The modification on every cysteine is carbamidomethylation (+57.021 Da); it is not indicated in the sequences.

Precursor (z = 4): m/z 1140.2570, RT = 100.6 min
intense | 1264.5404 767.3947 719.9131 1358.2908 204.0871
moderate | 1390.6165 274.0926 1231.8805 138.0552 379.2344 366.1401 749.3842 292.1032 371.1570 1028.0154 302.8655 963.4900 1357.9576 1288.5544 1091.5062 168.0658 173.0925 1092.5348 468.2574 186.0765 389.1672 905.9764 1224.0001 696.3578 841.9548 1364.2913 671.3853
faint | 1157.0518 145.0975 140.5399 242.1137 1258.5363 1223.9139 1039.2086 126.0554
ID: TASEPPLAPPVS(ph)EEEDEEEEEEEDENEPPPVIAPRPEHTK - 0.90
Theoretical neutral mass: 4556.9756 Da
Precursor mass error: +5.1 ppm
Share of listed intensity explained: 57%
Protein match: Serine/threonine-protein kinase PAK 3 (PAK3, O75914)
Location: 175-214
Taxon: Homo sapiens
Order taken from the database: T1-A2, S3-E4, P5-L7, P9-E20, E25-E27, P29-I32, A33-K40
Fragment ions:
  1264.5404 y32+++
  767.3947 b8+
  719.9131 y13++
  1390.6165 y36+++
  379.2344 int PPLA
  749.3842 b8-H2O+
  371.1570 b4-H2O+
  1028.0154 y18++
  963.4900 y17++
  173.0925 b2+
  1092.5348 y19++
  468.2574 y8++
  389.1672 b4+
  905.9764 y16++
  696.3578 b7+
  671.3853 y12++
  1157.0518 y20++
  145.0975 a2+
  242.1137 b3-H2O+

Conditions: Species of origin: Homo sapiens. Sample details: material: brain tissue, entorhinal cortex; clinical group: Alzheimer's disease (Braak stage III-IV); extract: Fe(III)-IMAC phosphopeptide enrichment. Digestion was done with trypsin. Peptides were fragmented with HCD and the spectra were recorded on Q Exactive HF.